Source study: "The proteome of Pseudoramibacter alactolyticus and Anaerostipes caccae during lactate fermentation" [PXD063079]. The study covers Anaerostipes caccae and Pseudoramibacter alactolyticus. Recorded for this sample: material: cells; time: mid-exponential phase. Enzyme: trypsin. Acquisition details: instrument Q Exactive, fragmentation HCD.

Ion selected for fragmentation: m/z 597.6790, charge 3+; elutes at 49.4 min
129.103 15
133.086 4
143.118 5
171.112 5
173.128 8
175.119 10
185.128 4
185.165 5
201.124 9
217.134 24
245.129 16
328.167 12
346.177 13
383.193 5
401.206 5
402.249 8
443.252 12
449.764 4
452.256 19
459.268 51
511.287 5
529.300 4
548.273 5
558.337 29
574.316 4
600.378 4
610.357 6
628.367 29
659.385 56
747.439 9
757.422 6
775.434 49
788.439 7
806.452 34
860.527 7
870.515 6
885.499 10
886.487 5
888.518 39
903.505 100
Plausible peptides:
* KVAETVFIPFTVGGGIR, probability 99%
Mods: none
Formula: C84H135N21O22
Calculated mass: 1790.0091 Da
Precursor error: +3.4 ppm
Bonds covered: 10 of 16
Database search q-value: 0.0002
From protein: Imidazole glycerol phosphate synthase subunit HisF (hisF, B0MA09)
Residues: 68-84
Protein's organism: Anaerostipes caccae
Neutral mass: 1790.015 Da
Annotation: 175.119 is y1, 402.249 is y4, 459.268 is y5, 558.337 is y6, 659.385 is y7, 806.452 is y8, 903.505 is y9, 452.256 is y9^2+, 529.300 is b5, 628.367 is b6, 775.434 is b7, 888.518 is b8, 788.439 is y8-H2O, 885.499 is y9-H2O, 886.487 is y9-NH3, 443.252 is y9-H2O^2+, 511.287 is b5-H2O, 610.357 is b6-H2O, 757.422 is b7-H2O, 870.515 is b8-H2O, 747.439 is a7, 860.527 is a8, 143.118 is internal VA-CO, 171.112 is internal VA, 173.128 is internal TV-CO, 201.124 is internal TV, 217.134 is internal PF-CO, 245.129 is internal PF, 328.167 is internal PFT-H2O, 346.177 is internal PFT, 401.206 is internal VAET